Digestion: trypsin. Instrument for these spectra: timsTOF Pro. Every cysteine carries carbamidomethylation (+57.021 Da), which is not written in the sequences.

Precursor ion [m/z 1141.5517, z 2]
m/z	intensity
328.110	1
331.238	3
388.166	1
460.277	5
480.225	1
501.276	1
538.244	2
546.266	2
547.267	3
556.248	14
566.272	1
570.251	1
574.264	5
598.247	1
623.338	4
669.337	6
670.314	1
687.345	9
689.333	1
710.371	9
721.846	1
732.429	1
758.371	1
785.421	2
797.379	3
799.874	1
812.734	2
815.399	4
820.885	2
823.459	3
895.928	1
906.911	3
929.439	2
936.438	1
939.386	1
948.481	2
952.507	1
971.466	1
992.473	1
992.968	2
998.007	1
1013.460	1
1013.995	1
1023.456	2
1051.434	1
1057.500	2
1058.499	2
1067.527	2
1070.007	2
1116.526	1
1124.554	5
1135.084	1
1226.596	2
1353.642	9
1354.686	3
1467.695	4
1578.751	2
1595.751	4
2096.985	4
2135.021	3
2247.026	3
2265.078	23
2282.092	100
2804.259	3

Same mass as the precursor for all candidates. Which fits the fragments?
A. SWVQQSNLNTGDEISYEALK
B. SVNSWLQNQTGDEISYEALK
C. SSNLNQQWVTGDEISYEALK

B fits best.

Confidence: 99%
Annotated peaks: [(331.238, "y3"), (460.277, "y4"), (623.338, "y5"), (710.371, "y6"), (823.459, "y7"), (952.507, "y8"), (1067.527, "y9"), (1124.554, "y10"), (1353.642, "y12"), (1467.695, "y13"), (1595.751, "y14"), (574.264, "b5"), (687.345, "b6"), (815.399, "b7"), (929.439, "b8"), (1057.500, "b9"), (1578.751, "y14-NH3"), (556.248, "b5-H2O"), (669.337, "b6-H2O"), (670.314, "b6-NH3"), (797.379, "b7-H2O"), (546.266, "a5"), (2282.092, "precursor"), (1058.499, "b9+i")]